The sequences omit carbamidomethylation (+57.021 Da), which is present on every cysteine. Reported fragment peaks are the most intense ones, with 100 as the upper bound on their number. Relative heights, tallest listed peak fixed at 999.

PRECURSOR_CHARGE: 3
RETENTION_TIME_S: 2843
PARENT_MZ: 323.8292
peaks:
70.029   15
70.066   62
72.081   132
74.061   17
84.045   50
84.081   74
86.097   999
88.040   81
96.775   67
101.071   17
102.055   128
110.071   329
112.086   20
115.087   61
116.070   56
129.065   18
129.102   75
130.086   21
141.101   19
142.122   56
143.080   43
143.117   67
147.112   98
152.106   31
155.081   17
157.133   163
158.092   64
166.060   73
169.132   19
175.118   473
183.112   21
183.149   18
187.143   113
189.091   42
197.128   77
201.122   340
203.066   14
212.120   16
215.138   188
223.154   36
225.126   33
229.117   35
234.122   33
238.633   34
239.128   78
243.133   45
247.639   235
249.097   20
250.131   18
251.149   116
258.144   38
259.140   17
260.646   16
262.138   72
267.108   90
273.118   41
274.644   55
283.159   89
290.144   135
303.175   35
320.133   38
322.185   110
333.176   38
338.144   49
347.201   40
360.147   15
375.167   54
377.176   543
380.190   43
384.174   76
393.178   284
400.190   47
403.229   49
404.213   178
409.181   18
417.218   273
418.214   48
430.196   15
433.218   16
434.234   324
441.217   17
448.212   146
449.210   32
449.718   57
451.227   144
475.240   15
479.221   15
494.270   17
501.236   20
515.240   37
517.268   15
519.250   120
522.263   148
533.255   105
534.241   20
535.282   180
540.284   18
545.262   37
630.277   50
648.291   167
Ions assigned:
  175.118 y_1 +R
  290.144 y_2 +D
  377.176 y_3 +S
  189.091 y_3++
  448.212 y_4 +A
  519.250 y_5 +A
  648.291 y_6 +E
  393.178 y_7++ +H
  449.718 y_8++ +I
  322.185 b_3 +AIH
  451.227 b_4 +E
  522.263 b_5 +A
  158.092 y_1-NH3
  273.118 y_2-NH3
  360.147 y_3-NH3
  501.236 y_5-H2O
  630.277 y_6-H2O
  384.174 y_7-H2O++
  433.218 b_4-H2O
  157.133 a_2
  494.270 a_5
  115.087 internal-AA-CO
  143.080 internal-AA
  203.066 internal-SD
  223.154 internal-IH-CO
  249.097 internal-HE-H2O
  251.149 internal-IH
  267.108 internal-HE
  320.133 internal-HEA-H2O
  338.144 internal-HEA
  380.190 internal-IHE
  409.181 internal-HEAA
  84.045 Imm-E-H2O
  86.097 Imm-L/I
  88.040 Imm-D
  102.055 Imm-E
  110.071 Imm-H
  112.086 Imm-R-NH3
Peptide matches:
1) AIHEAASDR | 99%
Chemical formula: C39H64N14O15; Calculated mass: 968.4676 Da; Precursor mass error: -1.8 ppm; Intensity explained: 55%; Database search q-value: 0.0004; Measured neutral mass: 968.466 Da; Order taken from the database: none

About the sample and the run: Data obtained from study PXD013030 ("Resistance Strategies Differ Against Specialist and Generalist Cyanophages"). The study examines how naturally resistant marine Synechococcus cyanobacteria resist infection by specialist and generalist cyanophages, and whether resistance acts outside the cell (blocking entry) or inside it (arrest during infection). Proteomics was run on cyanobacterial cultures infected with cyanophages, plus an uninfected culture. Conditions of this sample: organism: Synechococcus; treatment: cyanophage infection. Digestion was done with trypsin. Fragmentation: HCD; instrument: Q Exactive.